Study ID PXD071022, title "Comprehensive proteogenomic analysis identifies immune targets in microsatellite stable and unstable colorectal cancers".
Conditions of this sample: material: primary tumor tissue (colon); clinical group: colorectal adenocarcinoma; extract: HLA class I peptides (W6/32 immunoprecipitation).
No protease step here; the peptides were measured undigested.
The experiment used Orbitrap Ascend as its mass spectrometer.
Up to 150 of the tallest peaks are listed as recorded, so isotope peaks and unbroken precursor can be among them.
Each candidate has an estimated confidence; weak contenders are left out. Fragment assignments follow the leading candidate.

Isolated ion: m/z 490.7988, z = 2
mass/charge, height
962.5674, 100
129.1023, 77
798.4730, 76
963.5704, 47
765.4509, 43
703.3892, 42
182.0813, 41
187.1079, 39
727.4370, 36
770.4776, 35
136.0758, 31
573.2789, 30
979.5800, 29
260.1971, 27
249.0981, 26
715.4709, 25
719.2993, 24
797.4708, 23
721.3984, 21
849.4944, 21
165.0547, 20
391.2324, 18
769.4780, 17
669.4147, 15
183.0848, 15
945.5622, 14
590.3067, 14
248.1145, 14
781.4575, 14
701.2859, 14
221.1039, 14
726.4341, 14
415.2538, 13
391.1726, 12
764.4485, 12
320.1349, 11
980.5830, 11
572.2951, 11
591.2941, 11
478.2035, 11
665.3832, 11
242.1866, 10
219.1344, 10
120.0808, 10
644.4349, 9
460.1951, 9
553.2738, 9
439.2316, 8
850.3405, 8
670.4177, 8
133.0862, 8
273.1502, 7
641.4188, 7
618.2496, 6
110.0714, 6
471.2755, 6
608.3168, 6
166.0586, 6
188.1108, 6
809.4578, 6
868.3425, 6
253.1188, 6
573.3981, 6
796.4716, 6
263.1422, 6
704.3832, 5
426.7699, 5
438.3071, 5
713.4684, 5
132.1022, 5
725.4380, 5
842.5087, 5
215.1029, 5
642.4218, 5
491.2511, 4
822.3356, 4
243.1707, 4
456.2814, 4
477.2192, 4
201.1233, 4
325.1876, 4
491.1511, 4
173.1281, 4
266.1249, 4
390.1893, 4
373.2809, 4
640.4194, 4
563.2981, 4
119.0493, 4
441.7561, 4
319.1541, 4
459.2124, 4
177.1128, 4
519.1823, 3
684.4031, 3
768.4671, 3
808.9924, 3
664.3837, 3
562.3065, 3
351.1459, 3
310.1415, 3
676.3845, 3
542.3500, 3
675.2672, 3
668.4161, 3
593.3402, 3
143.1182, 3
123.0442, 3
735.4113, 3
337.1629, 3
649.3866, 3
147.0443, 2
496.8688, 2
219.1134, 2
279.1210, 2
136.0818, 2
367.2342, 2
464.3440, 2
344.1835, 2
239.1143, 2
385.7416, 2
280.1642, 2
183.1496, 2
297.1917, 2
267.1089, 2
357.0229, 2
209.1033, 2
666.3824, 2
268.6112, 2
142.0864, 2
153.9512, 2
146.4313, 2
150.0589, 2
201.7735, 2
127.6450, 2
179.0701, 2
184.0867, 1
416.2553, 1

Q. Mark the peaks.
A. 110.07 imm. H, 132.10 y1, 239.11 b5-H2O²⁺, 242.19 y2-H2O, 243.17 y2-NH3, 249.10 b2-NH3, 260.20 y2, 266.12 b2, 319.15 b3-H2O, 320.13 b3-NH3, 337.16 b3, 373.28 y3, 390.19 b4-H2O, 391.17 b4-NH3, 426.77 y8²⁺, 477.22 b5-H2O, 478.20 b5-NH3, 573.40 y5, 590.31 b6-H2O, 591.29 b6-NH3, 608.32 b6, 644.43 y6, 703.39 b7-H2O, 715.47 y7, 721.40 b7, 849.49 b8, 980.58 precursor

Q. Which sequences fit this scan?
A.
  QHAASLLKL [0.99]

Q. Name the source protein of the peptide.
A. Protein virilizer homolog (VIRMA, Q69YN4), residues 870 to 878.